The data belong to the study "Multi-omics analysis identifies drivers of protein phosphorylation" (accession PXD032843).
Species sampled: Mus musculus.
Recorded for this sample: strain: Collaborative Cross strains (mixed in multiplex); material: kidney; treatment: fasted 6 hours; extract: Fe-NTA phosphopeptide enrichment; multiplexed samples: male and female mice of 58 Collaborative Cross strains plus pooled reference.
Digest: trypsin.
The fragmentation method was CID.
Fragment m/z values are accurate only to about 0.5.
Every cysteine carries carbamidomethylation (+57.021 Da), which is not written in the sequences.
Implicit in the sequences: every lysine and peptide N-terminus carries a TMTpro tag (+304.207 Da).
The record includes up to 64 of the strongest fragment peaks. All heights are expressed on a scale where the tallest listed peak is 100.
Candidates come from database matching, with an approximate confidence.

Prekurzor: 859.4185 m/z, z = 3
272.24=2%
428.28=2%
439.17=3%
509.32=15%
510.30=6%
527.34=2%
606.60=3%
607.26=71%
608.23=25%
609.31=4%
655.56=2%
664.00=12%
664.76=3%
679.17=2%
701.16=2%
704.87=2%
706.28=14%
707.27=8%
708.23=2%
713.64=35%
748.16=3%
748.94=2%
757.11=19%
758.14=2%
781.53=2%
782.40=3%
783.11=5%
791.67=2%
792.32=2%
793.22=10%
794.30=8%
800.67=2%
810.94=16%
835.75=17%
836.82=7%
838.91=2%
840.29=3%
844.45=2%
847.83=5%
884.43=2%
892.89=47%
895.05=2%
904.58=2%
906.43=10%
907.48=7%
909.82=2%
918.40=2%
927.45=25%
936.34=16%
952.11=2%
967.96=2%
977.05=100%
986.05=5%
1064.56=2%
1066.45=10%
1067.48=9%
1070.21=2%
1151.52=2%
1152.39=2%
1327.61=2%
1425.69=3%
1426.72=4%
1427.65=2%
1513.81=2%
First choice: TCLSEGNPYVSSALSVPAS(+79.97)PR (99%)
Modifications: phosphorylation on S19; Elemental formula: C101[13C]7H176N27[15N]2O39PS; Calculated monoisotopic mass: 2575.2314 Da; Explained intensity: 54%; Cleavages seen: 9 of 20; From protein: Pleckstrin homology-like domain family B member 2 (Phldb2, Q8K1N2); Protein positions: 315-335; Species: Mus musculus; Neutral mass: 2575.234 Da; Order not shown by the fragments: T1-N7, P8-Y9, S12-A13, P17-A18, S19-R21
Peak labels:
mz,ion
439.17,y3
607.26,y5
706.28,y6
793.22,y7
906.43,y8
1064.56,y10
1151.52,y11
1066.45,b7
664.00,b9(2+)
1425.69,b10
713.64,b10(2+)
757.11,b11(2+)
835.75,b13(2+)
892.89,b14(2+)
936.34,b15(2+)
509.32,y5-H3PO4
527.34,y11-H3PO4(2+)
927.45,b15-H2O(2+) or b15-NH3(2+)
907.48,y8 13C